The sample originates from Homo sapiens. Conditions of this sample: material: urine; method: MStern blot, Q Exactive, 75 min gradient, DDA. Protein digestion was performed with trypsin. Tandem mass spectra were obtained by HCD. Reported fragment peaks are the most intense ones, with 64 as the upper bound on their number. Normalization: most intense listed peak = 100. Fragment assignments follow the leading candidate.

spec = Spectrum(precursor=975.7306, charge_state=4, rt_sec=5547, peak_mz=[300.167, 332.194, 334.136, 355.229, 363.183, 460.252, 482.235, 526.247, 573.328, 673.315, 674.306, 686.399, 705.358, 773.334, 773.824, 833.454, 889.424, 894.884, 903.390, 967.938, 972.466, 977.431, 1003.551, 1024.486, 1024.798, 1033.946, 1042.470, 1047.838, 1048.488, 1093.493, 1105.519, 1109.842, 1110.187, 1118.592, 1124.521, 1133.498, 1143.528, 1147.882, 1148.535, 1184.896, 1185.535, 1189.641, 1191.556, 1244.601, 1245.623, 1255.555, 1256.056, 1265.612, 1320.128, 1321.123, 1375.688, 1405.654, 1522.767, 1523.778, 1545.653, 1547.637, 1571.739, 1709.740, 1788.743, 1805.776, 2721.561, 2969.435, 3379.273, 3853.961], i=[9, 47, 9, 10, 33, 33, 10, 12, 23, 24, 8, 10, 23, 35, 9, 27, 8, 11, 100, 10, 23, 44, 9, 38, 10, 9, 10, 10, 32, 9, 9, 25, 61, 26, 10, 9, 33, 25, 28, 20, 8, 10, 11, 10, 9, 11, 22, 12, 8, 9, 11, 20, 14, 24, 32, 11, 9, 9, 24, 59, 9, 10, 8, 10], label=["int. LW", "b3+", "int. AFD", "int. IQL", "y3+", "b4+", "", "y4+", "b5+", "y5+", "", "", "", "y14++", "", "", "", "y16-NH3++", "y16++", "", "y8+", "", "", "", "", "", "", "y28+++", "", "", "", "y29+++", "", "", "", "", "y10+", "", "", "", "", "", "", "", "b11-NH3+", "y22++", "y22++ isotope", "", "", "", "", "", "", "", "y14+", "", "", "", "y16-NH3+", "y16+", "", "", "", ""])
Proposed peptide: AFIQLWAFDAVKGKC(cam)VLFPYGGC(cam)QGNGNKFYSEK
Estimated confidence: 90%
Modifications: carbamidomethylation on C15 and carbamidomethylation on C23
Formula: C181H263N45O48S2
Calculated monoisotopic mass: 3898.8964 Da
Precursor error: -0.8 ppm
Matched intensity: 48%
Cleavages seen: 12 of 33
Source protein: Protein AMBP (AMBP, P02760)
Protein positions: 298-331
Precursor neutral mass: 3898.893 Da
Order not shown by the fragments: A1-I3, A7-K12, G13-F18, P19-Y20, G21-Q24, G25-N26, G27-K29, S32-K34